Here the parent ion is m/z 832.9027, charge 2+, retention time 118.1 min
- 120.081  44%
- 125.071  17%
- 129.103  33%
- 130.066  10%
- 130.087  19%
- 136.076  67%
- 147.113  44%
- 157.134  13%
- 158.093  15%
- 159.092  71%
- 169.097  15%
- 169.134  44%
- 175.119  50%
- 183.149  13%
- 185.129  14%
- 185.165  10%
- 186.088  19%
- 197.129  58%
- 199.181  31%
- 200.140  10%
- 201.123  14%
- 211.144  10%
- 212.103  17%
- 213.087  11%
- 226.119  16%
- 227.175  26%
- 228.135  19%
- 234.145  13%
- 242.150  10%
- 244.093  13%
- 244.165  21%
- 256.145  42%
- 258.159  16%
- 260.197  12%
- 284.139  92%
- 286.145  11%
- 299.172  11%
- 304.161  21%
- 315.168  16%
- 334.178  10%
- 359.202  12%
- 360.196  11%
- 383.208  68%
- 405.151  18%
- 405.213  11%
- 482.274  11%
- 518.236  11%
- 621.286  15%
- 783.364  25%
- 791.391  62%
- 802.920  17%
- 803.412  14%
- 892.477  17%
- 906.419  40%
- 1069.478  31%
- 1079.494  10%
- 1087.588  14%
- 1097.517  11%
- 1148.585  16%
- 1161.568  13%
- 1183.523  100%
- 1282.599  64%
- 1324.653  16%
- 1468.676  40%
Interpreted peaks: y1 175.12, y2 304.16, y5 621.29, y7 791.39, y8 906.42, y9 1069.48, y10 1183.52, y11 1282.60, y12 1468.68, y13++ 783.36, b2 197.13, b3 383.21, b4 482.27, y1-NH3 158.09, a2 169.13, internal-PW-CO 256.15, internal-PW 284.14, immonium Y 136.08, immonium W 159.09
Top candidate: VPWVNYDGLTSEER, 0.99
Modifications: none
Formula: C74H109N19O25
Backbone bonds with an ion: 10 of 13
From protein: 60S ribosomal protein L23 (CELE_F45E12.5, H2KZ52)

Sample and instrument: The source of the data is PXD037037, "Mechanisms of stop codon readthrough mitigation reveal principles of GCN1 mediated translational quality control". Species in the dataset: Caenorhabditis elegans and Homo sapiens. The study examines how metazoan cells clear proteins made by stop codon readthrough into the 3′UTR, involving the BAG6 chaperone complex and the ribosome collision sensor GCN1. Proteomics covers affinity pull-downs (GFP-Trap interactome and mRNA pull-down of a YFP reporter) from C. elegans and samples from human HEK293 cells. enzyme=trypsin. Instrument and fragmentation method: Q Exactive HF, HCD.